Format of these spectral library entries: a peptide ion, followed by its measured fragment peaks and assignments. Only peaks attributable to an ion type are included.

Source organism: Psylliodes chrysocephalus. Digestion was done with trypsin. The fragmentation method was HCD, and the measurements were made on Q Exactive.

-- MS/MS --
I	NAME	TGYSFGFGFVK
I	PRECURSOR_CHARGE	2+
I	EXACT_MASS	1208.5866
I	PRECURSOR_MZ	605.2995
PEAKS
84.081 11 <Imm-K-NH3>
120.081 59 <Imm-F>
129.102 20 <y1-H2O>
130.086 17 <y1-NH3>
136.076 100 <Imm-Y>
147.113 33 <y1>
159.076 19 <b2>
229.155 9 <y2-NH3>
654.361 19 <y6>
801.431 15 <y7>
888.466 30 <y8>
Conf.: near certain

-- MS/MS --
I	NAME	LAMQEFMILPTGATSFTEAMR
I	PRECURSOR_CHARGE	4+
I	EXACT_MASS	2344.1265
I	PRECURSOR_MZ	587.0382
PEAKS
171.113 35 <int PT-CO>
175.119 32 <y1>
183.149 13 <int LP-CO>
185.130 5 <b2>
199.108 29 <int PT>
211.144 7 <int LP>
238.119 22 <int PTG-H2O>
256.129 21 <int PTG>
260.106 6 <int MQ>
304.147 14 <y5 2+>
306.159 12 <y2>
327.166 30 <int PTGA>
377.196 58 <y3>
405.174 12 <int QEF>
412.190 6 <y7-H2O 2+>
428.214 8 <int PTGAT>
506.239 60 <y4>
573.270 15 <b5>
607.287 100 <y5>
625.797 19 <y12-H2O 2+>
634.801 65 <y12 2+>
691.342 8 <y13 2+>
703.309 6 <b6-NH3>
720.341 35 <b6>
754.354 37 <y6>
823.379 14 <y7-H2O>
841.384 32 <y7>
851.378 59 <b7>
942.431 26 <y8>
964.460 36 <b8>
1052.474 6 <y10-H2O>
1070.493 47 <y10>
1077.549 7 <b9>
1153.531 6 <y11-H2O>
Conf.: near certain

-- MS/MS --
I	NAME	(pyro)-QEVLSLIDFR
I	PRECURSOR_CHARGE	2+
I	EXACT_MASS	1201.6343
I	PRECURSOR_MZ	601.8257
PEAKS
84.045 2 <a1>
86.097 90 <Imm-L/I>
102.055 2 <Imm-E>
120.081 12 <Imm-F>
158.092 2 <y1-NH3>
173.129 9 <int LS-CO>
175.119 15 <y1>
183.112 5 <int LS-H2O>
185.164 8 <int VL-CO>
199.180 5 <int LI-CO>
201.123 13 <int LS>
213.159 5 <int VL>
227.175 4 <int LI>
229.118 2 <int EV>
241.082 10 <b2>
282.182 6 <int VLS-H2O>
300.191 3 <int VLS>
305.161 2 <y2-NH3>
312.155 23 <a3>
322.187 96 <y2>
340.150 52 <b3>
425.238 10 <a4>
437.214 32 <y3>
453.234 15 <b4>
522.255 18 <b5-H2O>
540.266 10 <b5>
550.298 37 <y4>
663.382 39 <y5>
732.399 4 <y6-H2O>
733.391 2 <y6-NH3>
750.415 100 <y6>
863.497 22 <y7>
Conf.: near certain

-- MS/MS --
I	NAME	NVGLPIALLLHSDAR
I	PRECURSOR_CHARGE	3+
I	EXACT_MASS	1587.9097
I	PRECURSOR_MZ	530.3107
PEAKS
157.134 3 <int IA-CO>
175.119 11 <y1>
183.149 35 <int LP-CO>
185.128 6 <int IA>
186.124 100 <a2>
197.092 5 <b2-NH3>
211.144 19 <int LP>
214.119 57 <b2>
246.156 56 <y2>
254.112 6 <b3-NH3>
268.166 8 <int GLP>
271.140 34 <b3>
282.181 28 <int PIA>
293.141 2 <y5 2+>
298.212 4 <int IAL>
395.266 17 <int LPIA>
448.215 13 <y4>
462.766 3 <y8 2+>
498.285 14 <y9 2+>
508.350 9 <int PIALL>
554.826 6 <y10 2+>
585.274 28 <y5>
603.353 53 <y11 2+>
621.432 4 <int PIALLL>
688.405 8 <y13 2+>
698.359 30 <y6>
811.441 25 <y7>
924.527 19 <y8>
995.562 36 <y9>
1108.642 6 <y10>
Conf.: near certain

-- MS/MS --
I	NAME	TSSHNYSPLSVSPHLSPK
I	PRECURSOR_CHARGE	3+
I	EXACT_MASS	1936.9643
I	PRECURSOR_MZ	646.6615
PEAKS
147.112 25 <y1>
183.112 14 <int LS-H2O>
201.123 27 <int LS>
235.120 18 <int PH>
244.165 26 <y2>
280.166 20 <int SPL-H2O>
291.174 16 <y5 2+>
298.177 13 <int SPL>
331.197 27 <y3>
339.700 33 <y6 2+>
380.155 29 <b7-H2O 2+>
383.217 20 <y7 2+>
389.160 19 <b7 2+>
428.683 27 <b8-H2O 2+>
435.236 19 <int SPHL>
437.688 65 <b8 2+>
444.285 16 <y4>
476.270 14 <y9 2+>
527.220 15 <b5>
528.740 24 <b10-H2O 2+>
537.747 22 <b10 2+>
581.339 31 <y5>
678.394 100 <y6>
690.279 21 <b6>
759.306 45 <b7-H2O>
765.426 89 <y7>
777.316 91 <b7>
864.495 33 <y8>
951.524 96 <y9>
987.454 20 <b9>
1056.479 27 <b10-H2O>
1074.489 15 <b10>
Conf.: near certain

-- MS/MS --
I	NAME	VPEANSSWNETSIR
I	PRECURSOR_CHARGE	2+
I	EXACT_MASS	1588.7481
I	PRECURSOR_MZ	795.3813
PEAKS
169.134 19 <a2>
175.119 15 <y1>
197.128 20 <b2>
199.108 13 <int PE-CO>
227.103 31 <int PE>
298.140 23 <int PEA>
326.171 19 <b3>
375.236 8 <y3>
397.207 10 <b4>
412.183 12 <int PEAN>
476.282 13 <y4>
499.213 4 <int PEANS>
511.251 7 <b5>
598.281 4 <b6>
605.326 7 <y5>
719.370 16 <y6>
736.843 12 <y13-H2O 2+>
737.336 26 <y13-NH3 2+>
745.847 100 <y13 2+>
786.373 5 <precursor-H2O 2+>
786.870 11 <precursor-NH3 2+>
905.447 19 <y7>
992.481 28 <y8>
1079.509 29 <y9>
1193.554 31 <y10>
1264.594 37 <y11>
1376.598 5 <y12-NH3>
1393.635 25 <y12>
Conf.: near certain